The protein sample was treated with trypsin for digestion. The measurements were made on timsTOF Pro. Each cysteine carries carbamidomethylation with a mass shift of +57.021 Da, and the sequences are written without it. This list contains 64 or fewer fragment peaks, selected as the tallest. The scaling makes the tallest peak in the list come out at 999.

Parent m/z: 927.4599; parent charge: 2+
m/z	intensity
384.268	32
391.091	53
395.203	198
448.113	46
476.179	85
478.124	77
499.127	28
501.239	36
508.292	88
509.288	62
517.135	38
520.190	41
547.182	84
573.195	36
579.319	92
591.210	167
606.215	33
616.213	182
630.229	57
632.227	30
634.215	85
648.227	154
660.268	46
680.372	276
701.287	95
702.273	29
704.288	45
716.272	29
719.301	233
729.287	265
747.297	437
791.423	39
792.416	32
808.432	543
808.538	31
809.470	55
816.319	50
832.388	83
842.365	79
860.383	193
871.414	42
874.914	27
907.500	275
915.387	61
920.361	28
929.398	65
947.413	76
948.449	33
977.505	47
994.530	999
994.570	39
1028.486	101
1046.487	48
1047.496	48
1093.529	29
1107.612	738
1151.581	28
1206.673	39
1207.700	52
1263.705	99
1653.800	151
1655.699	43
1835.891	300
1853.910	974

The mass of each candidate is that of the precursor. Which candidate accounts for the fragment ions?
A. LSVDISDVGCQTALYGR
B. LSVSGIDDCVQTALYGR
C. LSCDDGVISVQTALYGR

Choose C, LSCDDGVISVQTALYGR. Ion types: b and y; matched: 7 for A, 9 for B and 18 for C.

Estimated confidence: almost certain
Ion assignments:
mz,ion
994.530,y9
1853.910,p
1107.612,y10
808.432,y7
747.297,b7
680.372,y6
907.500,y8
729.287,b7-H2O
719.301,a7
395.203,y3
860.383,b8
591.210,b5
648.227,b6
1653.800,y15
1263.705,y12
579.319,y5
508.292,y4
476.179,b4
832.388,a8
842.365,b8-H2O
478.124,internal-SCDD
947.413,b9
929.398,b9-H2O
391.091,internal-CDD
1047.496,b10 isotope
1046.487,b10
977.505,y9-NH3
448.113,internal-CDDG
1206.673,y11
573.195,b5-H2O